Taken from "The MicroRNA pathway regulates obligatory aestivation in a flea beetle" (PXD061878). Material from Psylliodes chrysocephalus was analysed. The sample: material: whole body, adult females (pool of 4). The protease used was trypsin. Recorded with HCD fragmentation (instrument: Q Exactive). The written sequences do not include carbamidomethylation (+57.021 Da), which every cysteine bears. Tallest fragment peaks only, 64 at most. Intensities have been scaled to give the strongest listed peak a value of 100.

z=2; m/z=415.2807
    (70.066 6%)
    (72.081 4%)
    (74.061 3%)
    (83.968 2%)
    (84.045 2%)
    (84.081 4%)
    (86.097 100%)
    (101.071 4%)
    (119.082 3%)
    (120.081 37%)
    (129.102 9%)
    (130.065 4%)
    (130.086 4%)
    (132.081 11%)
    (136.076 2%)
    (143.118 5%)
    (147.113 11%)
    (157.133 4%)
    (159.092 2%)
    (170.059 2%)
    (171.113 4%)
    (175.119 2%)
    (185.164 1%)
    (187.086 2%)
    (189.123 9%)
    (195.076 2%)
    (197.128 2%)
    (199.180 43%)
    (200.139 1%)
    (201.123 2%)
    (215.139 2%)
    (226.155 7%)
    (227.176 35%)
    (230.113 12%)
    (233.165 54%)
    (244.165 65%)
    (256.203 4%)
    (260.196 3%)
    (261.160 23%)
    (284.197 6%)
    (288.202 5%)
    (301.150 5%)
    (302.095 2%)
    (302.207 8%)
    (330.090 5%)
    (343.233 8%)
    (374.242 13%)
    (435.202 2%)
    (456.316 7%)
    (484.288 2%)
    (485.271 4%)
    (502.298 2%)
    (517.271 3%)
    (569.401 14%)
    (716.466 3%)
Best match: LFILVPK
Confidence in the match: 0.99
Chemical formula: C43H72N8O8
Share of listed intensity explained: 78%
Bond coverage: 6 of 6
Species: Psylliodes chrysocephalus
Observed mass: 828.547 Da
Order not shown by the fragments: none
Ions assigned:
    (70.066 6%) imm. P
    (72.081 4%) imm. V
    (74.061 3%) unassigned
    (83.968 2%) unassigned
    (84.045 2%) unassigned
    (84.081 4%) imm. K-NH3
    (86.097 100%) imm. L/I
    (101.071 4%) unassigned
    (119.082 3%) unassigned
    (120.081 37%) imm. F
    (129.102 9%) y1-H2O
    (130.065 4%) unassigned
    (130.086 4%) y1-NH3
    (132.081 11%) unassigned
    (136.076 2%) unassigned
    (143.118 5%) unassigned
    (147.113 11%) y1
    (157.133 4%) unassigned
    (159.092 2%) unassigned
    (170.059 2%) unassigned
    (171.113 4%) unassigned
    (175.119 2%) unassigned
    (185.164 1%) unassigned
    (187.086 2%) unassigned
    (189.123 9%) unassigned
    (195.076 2%) unassigned
    (197.128 2%) int(VP)
    (199.180 43%) int(IL-CO)
    (200.139 1%) unassigned
    (201.123 2%) unassigned
    (215.139 2%) unassigned
    (226.155 7%) y2-H2O
    (227.176 35%) int(IL)
    (230.113 12%) unassigned
    (233.165 54%) a2
    (244.165 65%) y2
    (256.203 4%) unassigned
    (260.196 3%) unassigned
    (261.160 23%) b2
    (284.197 6%) unassigned
    (288.202 5%) unassigned
    (301.150 5%) unassigned
    (302.095 2%) unassigned
    (302.207 8%) unassigned
    (330.090 5%) unassigned
    (343.233 8%) y3
    (374.242 13%) b3
    (435.202 2%) unassigned
    (456.316 7%) y4
    (484.288 2%) unassigned
    (485.271 4%) unassigned
    (502.298 2%) unassigned
    (517.271 3%) unassigned
    (569.401 14%) y5
    (716.466 3%) y6